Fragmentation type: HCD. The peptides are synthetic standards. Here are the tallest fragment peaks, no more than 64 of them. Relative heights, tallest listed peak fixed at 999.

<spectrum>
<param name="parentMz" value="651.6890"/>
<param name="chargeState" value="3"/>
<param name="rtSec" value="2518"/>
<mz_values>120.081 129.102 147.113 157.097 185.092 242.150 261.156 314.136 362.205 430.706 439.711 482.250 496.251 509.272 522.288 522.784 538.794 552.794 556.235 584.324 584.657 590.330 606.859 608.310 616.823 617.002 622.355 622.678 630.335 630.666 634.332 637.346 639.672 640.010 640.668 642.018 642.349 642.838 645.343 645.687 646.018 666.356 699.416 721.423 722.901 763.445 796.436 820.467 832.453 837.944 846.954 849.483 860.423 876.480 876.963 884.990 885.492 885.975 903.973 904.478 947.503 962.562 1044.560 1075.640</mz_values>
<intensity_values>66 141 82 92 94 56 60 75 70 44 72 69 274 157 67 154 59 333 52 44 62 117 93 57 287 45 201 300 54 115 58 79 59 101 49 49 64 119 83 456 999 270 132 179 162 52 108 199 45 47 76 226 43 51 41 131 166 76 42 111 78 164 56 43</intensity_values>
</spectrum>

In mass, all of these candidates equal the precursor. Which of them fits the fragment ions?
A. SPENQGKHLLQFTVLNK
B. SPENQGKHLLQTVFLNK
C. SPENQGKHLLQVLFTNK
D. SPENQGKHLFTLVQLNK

Option C: SPENQGKHLLQVLFTNK. Compare the matched b and y ions: 20 for A, 20 for B, 26 for C and 16 for D.

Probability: 99%
Assignments: 646.018 (precursor-NH3 3+) | 645.687 (precursor-H2O 3+) | 552.794 (b10 2+) | 622.678 (y16 3+) | 616.823 (b11 2+) | 496.251 (b9 2+) | 666.356 (b12 2+) | 849.483 (y7) | 622.355 (y5) | 820.467 (y14 2+) | 721.423 (y6) | 885.492 (y15 2+ 13C) | 962.562 (y8) | 722.901 (b13 2+) | 509.272 (y4) | 129.102 (y1-H2O) | 699.416 (y12 2+) | 884.990 (y15 2+) | 590.330 (y15 3+) | 796.436 (b14 2+) | 185.092 (b2) | 606.859 (y10 2+) | 157.097 (a2) | 147.113 (y1) | 846.954 (b15 2+) | 314.136 (b3) | 439.711 (b8 2+) | 362.205 (y3) | 120.081 (Imm-F) | 261.156 (y2) | 608.310 (b11-NH3 2+) | 242.150 (int. LQ) | 763.445 (y13 2+) | 556.235 (b5) | 876.480 (y15-NH3 2+) | 837.944 (b15-H2O 2+) | 832.453 (y7-NH3) | 430.706 (b8-H2O 2+) | 1075.640 (y9) | 903.973 (b16 2+)